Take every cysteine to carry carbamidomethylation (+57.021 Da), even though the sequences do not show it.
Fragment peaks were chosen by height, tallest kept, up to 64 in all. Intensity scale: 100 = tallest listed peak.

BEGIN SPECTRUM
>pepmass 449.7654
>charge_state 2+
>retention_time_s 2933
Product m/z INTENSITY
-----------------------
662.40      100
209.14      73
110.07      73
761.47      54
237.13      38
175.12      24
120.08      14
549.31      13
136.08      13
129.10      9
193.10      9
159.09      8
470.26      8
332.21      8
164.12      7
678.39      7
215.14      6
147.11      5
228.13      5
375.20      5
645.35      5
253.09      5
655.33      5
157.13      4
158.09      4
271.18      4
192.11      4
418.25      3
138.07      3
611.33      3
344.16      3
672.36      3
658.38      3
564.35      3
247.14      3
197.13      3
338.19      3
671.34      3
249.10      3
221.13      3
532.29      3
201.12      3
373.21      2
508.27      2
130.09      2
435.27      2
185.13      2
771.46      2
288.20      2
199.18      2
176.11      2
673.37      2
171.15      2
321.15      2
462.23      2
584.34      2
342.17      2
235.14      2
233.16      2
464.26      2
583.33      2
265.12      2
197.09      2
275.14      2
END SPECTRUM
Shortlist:
* HVLNFLR, 99%
Mods: none
Monoisotopic mass: 897.5185 Da
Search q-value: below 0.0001
Organism: Homo sapiens
Fragment assignments: 662.40 y_5, 209.14 a_2, 110.07 imm. H, 761.47 y_6, 237.13 b_2, 175.12 y_1, 120.08 imm. F, 549.31 y_4, 332.21 b_3-H2O, 228.13 int LN, 375.20 int LNF, 158.09 y_1-NH3, 271.18 y_2-NH3, 418.25 y_3-NH3, 611.33 b_5, 532.29 y_4-NH3, 435.27 y_3, 288.20 y_2, 464.26 b_4

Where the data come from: The sample material stems from Homo sapiens. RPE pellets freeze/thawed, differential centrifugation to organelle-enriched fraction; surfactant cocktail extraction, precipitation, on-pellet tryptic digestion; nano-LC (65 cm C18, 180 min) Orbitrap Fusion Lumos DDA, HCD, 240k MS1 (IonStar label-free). Recorded for this sample: material: retinal pigment epithelium, organelle-enriched fraction; clinical group: early AMD (Minnesota Grading System stage 2). The peptides result from digestion with trypsin. Instrument = Orbitrap Fusion Lumos.